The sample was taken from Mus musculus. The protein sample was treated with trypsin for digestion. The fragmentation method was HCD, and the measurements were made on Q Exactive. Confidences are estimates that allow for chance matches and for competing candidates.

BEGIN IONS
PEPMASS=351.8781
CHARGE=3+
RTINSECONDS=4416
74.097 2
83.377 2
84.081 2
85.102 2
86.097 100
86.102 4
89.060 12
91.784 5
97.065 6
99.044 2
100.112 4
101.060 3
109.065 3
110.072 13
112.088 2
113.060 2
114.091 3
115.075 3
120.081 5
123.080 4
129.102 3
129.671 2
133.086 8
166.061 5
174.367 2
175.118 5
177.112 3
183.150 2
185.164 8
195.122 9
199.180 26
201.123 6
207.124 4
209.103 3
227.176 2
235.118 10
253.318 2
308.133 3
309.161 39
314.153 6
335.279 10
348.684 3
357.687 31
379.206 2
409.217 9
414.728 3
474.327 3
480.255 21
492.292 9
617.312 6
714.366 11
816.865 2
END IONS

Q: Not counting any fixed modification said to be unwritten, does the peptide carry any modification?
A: No, none.

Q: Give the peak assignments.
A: 175.118 (y1), 409.217 (y3), 480.255 (y4), 617.312 (y5), 309.161 (y5^2+), 714.366 (y6), 357.687 (y6^2+), 227.176 (b2), 348.684 (y6-H2O^2+), 199.180 (a2), 207.124 (PH-CO internal), 209.103 (HA internal), 235.118 (PH internal), 86.097 (imm. L/I), 110.072 (imm. H), 112.088 (imm. R-NH3), 120.081 (imm. F)

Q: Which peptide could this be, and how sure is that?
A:
#1 LLLPHAFSR [confident]